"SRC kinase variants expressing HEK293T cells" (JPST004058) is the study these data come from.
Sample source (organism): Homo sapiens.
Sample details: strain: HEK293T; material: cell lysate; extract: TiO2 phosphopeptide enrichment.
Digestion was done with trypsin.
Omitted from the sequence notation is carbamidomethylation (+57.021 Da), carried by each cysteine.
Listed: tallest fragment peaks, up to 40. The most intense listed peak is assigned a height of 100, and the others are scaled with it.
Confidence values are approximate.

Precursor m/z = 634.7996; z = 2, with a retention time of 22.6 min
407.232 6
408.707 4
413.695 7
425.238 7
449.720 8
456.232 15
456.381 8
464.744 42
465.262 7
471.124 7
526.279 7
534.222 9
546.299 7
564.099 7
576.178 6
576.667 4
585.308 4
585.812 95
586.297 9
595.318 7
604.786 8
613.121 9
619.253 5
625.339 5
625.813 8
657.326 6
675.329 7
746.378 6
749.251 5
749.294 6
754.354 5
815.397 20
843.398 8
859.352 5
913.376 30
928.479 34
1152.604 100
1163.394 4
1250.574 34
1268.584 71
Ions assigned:
425.24	b4-H3PO4
464.74	y8-H3PO4²⁺
546.30	y4
585.81	prec-H3PO4²⁺
657.33	y5-H2O
675.33	y5
746.38	y6
754.35	b7-H3PO4
815.40	y7-H3PO4
913.38	y7
928.48	y8-H3PO4
1268.58	prec
Ranking:
1) ELLS[Phospho]AEENKR (almost certain, 99%)
Mods: phosphorylation on S4; Chemical formula: C49H86N15O22P; Theoretical neutral mass: 1267.5809 Da; Error: +2.9 ppm; Bond coverage: 4 of 9; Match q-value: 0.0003; Source protein: SAFB-like transcription modulator (SLTM, Q9NWH9); Precursor neutral mass: 1267.585 Da; Order taken from the database: E1-L3, E7-R10